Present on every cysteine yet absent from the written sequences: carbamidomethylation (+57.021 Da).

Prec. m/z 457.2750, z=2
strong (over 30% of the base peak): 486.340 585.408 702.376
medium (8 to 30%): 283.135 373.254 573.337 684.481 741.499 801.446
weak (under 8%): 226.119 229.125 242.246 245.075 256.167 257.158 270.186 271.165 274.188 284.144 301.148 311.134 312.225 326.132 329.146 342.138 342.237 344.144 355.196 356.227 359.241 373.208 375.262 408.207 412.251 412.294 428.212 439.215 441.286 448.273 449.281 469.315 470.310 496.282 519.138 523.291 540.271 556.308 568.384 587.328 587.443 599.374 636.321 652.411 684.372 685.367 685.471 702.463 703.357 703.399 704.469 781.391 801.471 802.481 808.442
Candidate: GDGVVLVVR
Conf.: 0.99
Other possibilities: none
PTMs: none
Chemical formula: C40H72N12O12
Monoisotopic mass: 912.5393 Da
Error: -4.2 ppm
Bonds covered: 6 of 8
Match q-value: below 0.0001
Residues whose order the peaks leave open: G1-D2, V8-R9
Peak annotations: 585.408 -> y5; 486.340 -> y4; 741.499 -> y7; 684.481 -> y6; 373.254 -> y3; 356.227 -> y3-NH3; 257.158 -> y2-NH3; 329.146 -> b4; 274.188 -> y2; 469.315 -> y4-NH3; 568.384 -> y5-NH3; 448.273 -> precursor-H2O^2+; 256.167 -> internal GVV; 311.134 -> b4-H2O; 523.291 -> b6-H2O; 428.212 -> b5
Likely co-fragmented peptide: LVEDVLAR [z=2] - 359.241 -> y3; 573.337 -> y5; 702.376 -> y6; 801.446 -> y7

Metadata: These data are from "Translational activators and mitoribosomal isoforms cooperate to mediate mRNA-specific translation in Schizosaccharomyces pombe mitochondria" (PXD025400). This sample is of Schizosaccharomyces pombe 927 origin. Anti-cMyc immunoprecipitation from mitochondria (Mg2+), short SDS-PAGE migration, Coomassie staining, in-gel trypsin digestion; nanoElute C18 Aurora column 100 min gradient, timsTOF Pro PASEF DDA, m/z 100-1700. Conditions of this sample: material: mitochondria; extract: anti-cMyc immunoprecipitate. Proteins were subjected to digestion with trypsin. Mass spectrometer used: timsTOF Pro.